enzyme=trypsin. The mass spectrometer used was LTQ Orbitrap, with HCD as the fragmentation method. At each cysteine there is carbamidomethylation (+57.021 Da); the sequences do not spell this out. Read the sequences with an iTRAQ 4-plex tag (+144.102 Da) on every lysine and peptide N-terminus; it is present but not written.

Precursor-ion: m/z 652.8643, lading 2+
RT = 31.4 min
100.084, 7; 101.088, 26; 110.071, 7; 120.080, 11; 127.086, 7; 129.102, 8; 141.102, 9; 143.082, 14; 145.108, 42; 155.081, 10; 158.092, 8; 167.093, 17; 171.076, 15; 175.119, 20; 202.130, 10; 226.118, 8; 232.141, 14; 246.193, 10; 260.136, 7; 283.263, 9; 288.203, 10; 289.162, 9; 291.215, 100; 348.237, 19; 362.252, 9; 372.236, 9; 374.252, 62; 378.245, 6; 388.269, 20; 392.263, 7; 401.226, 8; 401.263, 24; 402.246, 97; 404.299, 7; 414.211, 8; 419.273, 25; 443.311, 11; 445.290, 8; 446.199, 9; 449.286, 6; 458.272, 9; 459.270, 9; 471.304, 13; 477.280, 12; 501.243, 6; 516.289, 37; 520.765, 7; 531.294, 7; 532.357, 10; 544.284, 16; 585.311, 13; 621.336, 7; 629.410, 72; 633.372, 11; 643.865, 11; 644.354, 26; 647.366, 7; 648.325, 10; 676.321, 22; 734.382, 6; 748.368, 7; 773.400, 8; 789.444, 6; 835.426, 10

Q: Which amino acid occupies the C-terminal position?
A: Lysine (K)

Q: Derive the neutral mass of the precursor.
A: 1303.714 Da, which is the difference m/z − 1.00728 multiplied by 2.

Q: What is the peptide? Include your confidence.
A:
1) SGINCPIQK (prob. 0.99)

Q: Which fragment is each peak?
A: y1 at 291.215, b3 at 402.246, y4 at 629.410, a3 at 374.252, cleaved tag at 145.108, b4 at 516.289, prec-NH3++ at 644.354, y2 at 419.273, y2-H2O at 401.263, b5 at 676.321, b1 at 232.141, prec-H2O++ at 643.865, y3 at 532.357, a5 at 648.325, b2 at 289.162, y5 at 789.444